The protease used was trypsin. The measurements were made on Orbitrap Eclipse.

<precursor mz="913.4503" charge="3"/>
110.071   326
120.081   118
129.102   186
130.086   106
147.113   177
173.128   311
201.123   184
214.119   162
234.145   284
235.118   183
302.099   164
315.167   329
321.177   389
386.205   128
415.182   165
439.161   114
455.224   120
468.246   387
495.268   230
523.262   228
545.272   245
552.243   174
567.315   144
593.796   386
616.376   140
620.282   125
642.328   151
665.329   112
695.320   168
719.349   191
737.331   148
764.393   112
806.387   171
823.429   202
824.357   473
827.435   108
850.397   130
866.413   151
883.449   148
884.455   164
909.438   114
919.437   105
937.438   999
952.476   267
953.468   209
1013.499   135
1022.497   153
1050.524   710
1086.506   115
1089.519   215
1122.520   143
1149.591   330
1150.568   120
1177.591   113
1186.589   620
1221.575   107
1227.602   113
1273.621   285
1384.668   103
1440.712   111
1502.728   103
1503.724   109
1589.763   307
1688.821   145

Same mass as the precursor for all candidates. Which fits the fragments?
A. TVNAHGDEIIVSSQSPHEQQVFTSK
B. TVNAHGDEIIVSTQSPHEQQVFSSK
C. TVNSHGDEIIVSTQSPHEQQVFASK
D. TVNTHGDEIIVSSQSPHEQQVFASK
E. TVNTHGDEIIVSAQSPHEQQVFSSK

Which one? B, TVNAHGDEIIVSTQSPHEQQVFSSK. The counts of b and y ions that match are 14 for A, 26 for B, 4 for C, 4 for D and 16 for E.

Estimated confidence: 99%
Ions assigned: 110.071 imm. H, 120.081 imm. F, 129.102 y1-H2O, 130.086 y1-NH3, 147.113 y1, 173.128 a2, 201.123 b2, 214.119 internal-VN, 234.145 y2, 235.118 internal-PH, 302.099 internal-GDE, 315.167 b3, 321.177 y3, 386.205 b4, 415.182 internal-GDEI, 439.161 internal-HGDE, 468.246 y4, 495.268 a5, 523.262 b5, 545.272 y9(2+), 567.315 y5, 593.796 y10(2+), 620.282 internal-PHEQQ, 695.320 b7, 719.349 internal-PHEQQV, 823.429 y7, 824.357 b8, 909.438 a9, 919.437 b9-H2O, 937.438 b9, 952.476 y8, 1013.499 b19-H2O(2+), 1022.497 b19(2+), 1050.524 b10, 1086.506 b20(2+), 1089.519 y9, 1149.591 b11, 1186.589 y10, 1273.621 y11, 1384.668 y12-NH3, 1502.728 y13, 1503.724 y13+i, 1589.763 y14, 1688.821 y15